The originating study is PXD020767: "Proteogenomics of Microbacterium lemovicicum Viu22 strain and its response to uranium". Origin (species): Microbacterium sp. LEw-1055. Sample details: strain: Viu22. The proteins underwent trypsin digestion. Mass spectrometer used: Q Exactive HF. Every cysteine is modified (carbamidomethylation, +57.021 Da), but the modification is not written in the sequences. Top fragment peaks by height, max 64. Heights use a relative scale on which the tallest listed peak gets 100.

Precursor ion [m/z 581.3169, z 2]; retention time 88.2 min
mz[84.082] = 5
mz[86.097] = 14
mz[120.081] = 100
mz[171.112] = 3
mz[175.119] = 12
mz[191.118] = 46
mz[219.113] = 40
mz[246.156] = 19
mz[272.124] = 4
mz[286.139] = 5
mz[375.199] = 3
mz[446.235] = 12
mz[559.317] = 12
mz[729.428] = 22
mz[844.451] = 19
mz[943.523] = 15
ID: FAVDGLLAEAR
Match confidence: 99%
Modified residues: none | Molecular formula: C52H84N14O16 | Monoisotopic mass: 1160.6190 Da | Explained intensity: 98% | Cleavages seen: 8 of 10 | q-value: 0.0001 | Residues whose order the peaks leave open: F1-A2, G5-L6
Matched peaks: 86.097 -> immonium L/I, 120.081 -> immonium F, 171.112 -> AV internal, 175.119 -> y1+, 191.118 -> a2+, 219.113 -> b2+, 246.156 -> y2+, 272.124 -> VDG internal, 286.139 -> AVD internal, 375.199 -> y3+, 446.235 -> y4+, 559.317 -> y5+, 729.428 -> y7+, 844.451 -> y8+, 943.523 -> y9+